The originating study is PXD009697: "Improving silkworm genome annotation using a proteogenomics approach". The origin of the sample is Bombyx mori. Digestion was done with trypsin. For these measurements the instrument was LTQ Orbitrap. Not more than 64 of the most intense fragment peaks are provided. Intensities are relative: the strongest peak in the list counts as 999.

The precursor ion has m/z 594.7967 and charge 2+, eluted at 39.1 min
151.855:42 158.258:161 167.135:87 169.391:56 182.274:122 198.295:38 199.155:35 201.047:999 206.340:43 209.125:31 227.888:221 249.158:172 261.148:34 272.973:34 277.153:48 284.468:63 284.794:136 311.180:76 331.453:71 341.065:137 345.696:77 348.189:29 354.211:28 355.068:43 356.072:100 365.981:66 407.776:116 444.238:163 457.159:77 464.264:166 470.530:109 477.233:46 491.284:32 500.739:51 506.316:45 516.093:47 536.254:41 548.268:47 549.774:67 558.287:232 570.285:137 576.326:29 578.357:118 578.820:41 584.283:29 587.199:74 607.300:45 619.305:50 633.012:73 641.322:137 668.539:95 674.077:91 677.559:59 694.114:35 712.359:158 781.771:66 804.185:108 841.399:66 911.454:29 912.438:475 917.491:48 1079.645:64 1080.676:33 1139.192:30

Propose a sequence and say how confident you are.
YIAQ[Deamidated]AASQ[Deamidated]VHV
Confidence in the match: 99%

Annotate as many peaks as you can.
  249.158 a2+
  277.153 b2+
  348.189 b3+
  354.211 y3+
  477.233 b4+
  536.254 b10++
  548.268 b5+
  570.285 y5+
  619.305 b6+
  641.322 y6+
  712.359 y7+
  841.399 y8+
  912.438 y9+

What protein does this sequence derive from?
Fibroin light chain (FIBL, P21828), residues 252 to 262 (not unique: other genes encoding it, 4).